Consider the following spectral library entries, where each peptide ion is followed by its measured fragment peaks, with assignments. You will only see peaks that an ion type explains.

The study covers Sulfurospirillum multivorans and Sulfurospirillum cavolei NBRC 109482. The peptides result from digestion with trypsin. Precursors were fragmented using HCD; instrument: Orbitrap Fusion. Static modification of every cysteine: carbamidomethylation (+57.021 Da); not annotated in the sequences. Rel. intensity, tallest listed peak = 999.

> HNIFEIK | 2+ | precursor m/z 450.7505
  mz 110.071 intens 899 [imm(H)]
  mz 129.102 intens 687 [y1-H2O]
  mz 130.086 intens 643 [y1-NH3]
  mz 147.113 intens 999 [y1]
  mz 200.139 intens 168 [internal NI-CO]
  mz 224.114 intens 77 [a2]
  mz 228.134 intens 248 [internal NI]
  mz 233.165 intens 37 [internal IF-CO]
  mz 234.099 intens 30 [b2-H2O]
  mz 235.083 intens 133 [b2-NH3]
  mz 242.186 intens 89 [y2-H2O]
  mz 243.170 intens 23 [y2-NH3]
  mz 252.109 intens 963 [b2]
  mz 260.197 intens 738 [y2]
  mz 261.160 intens 81 [internal IF]
  mz 277.118 intens 212 [internal FE]
  mz 337.198 intens 62 [a3]
  mz 347.183 intens 280 [b3-H2O]
  mz 348.167 intens 41 [b3-NH3]
  mz 365.193 intens 617 [b3]
  mz 371.229 intens 127 [y3-H2O]
  mz 375.203 intens 167 [internal NIF]
  mz 389.240 intens 86 [y3]
  mz 390.202 intens 168 [internal IFE]
  mz 441.745 intens 28 [precursor-H2O++]
  mz 442.237 intens 38 [precursor-NH3++]
  mz 484.267 intens 103 [a4]
  mz 495.236 intens 43 [b4-NH3]
  mz 504.246 intens 224 [internal NIFE]
  mz 512.262 intens 412 [b4]
  mz 536.308 intens 194 [y4]
  mz 613.310 intens 174 [a5]
  mz 623.294 intens 58 [b5-H2O]
  mz 624.277 intens 116 [b5-NH3]
  mz 641.305 intens 977 [b5]
  mz 649.393 intens 192 [y5]
  mz 726.394 intens 78 [a6]
  mz 746.409 intens 44 [y6-NH3]
  mz 754.389 intens 110 [b6]
  mz 763.436 intens 401 [y6]
Estimated confidence: very strong, 99%

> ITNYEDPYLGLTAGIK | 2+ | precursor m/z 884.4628
  mz 129.102 intens 115 [y1-H2O]
  mz 130.086 intens 47 [y1-NH3]
  mz 136.076 intens 116 [imm(Y)]
  mz 147.113 intens 136 [y1]
  mz 187.144 intens 106 [a2]
  mz 197.129 intens 82 [b2-H2O]
  mz 215.139 intens 143 [b2]
  mz 311.171 intens 225 [b3-H2O]
  mz 317.219 intens 52 [y3]
  mz 329.182 intens 194 [b3]
  mz 379.161 intens 91 [internal TNY]
  mz 388.256 intens 71 [y4]
  mz 407.156 intens 72 [internal NYE]
  mz 408.140 intens 64 [internal YED]
  mz 464.251 intens 111 [a4]
  mz 489.304 intens 138 [y5]
  mz 492.246 intens 70 [b4]
  mz 508.204 intens 60 [internal TNYE]
  mz 522.183 intens 67 [internal NYED]
  mz 602.388 intens 45 [y6]
  mz 659.410 intens 298 [y7]
  mz 736.316 intens 39 [b6]
  mz 772.494 intens 135 [y8]
  mz 935.557 intens 77 [y9]
  mz 1032.610 intens 999 [y10]
  mz 1147.637 intens 379 [y11]
  mz 1276.680 intens 286 [y12]
  mz 1439.744 intens 116 [y13]
  mz 1553.786 intens 45 [y14]
Estimated confidence: very strong, 99%

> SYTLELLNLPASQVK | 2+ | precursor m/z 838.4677
  mz 129.102 intens 44 [y1-H2O]
  mz 130.086 intens 41 [y1-NH3]
  mz 136.076 intens 83 [imm(Y)]
  mz 147.113 intens 90 [y1]
  mz 187.144 intens 95 [internal TL-CO]
  mz 197.129 intens 34 [internal TL-H2O]
  mz 215.139 intens 121 [internal TL]
  mz 223.108 intens 221 [a2]
  mz 243.134 intens 91 [internal LE]
  mz 246.181 intens 59 [y2]
  mz 251.103 intens 178 [b2]
  mz 326.171 intens 33 [internal TLE-H2O]
  mz 334.140 intens 302 [b3-H2O]
  mz 344.181 intens 106 [internal TLE]
  mz 352.150 intens 244 [b3]
  mz 356.218 intens 54 [internal LEL]
  mz 360.192 intens 55 [internal YTL-H2O]
  mz 374.240 intens 48 [y3]
  mz 378.202 intens 38 [internal YTL]
  mz 384.188 intens 86 [internal PASQ]
  mz 447.224 intens 166 [b4-H2O]
  mz 457.266 intens 52 [internal TLEL]
  mz 461.272 intens 113 [y4]
  mz 465.233 intens 50 [b4]
  mz 483.257 intens 110 [internal PASQV]
  mz 532.309 intens 36 [y5]
  mz 566.283 intens 38 [a5]
  mz 576.267 intens 200 [b5-H2O]
  mz 594.277 intens 114 [b5]
  mz 629.362 intens 999 [y6]
  mz 689.351 intens 138 [b6-H2O]
  mz 707.362 intens 90 [b6]
  mz 742.447 intens 265 [y7]
  mz 802.434 intens 61 [b7-H2O]
  mz 856.490 intens 587 [y8]
  mz 969.574 intens 476 [y9]
  mz 1047.573 intens 69 [b9]
  mz 1082.658 intens 338 [y10]
  mz 1211.700 intens 230 [y11]
  mz 1324.785 intens 71 [y12]
Estimated confidence: very strong, 99%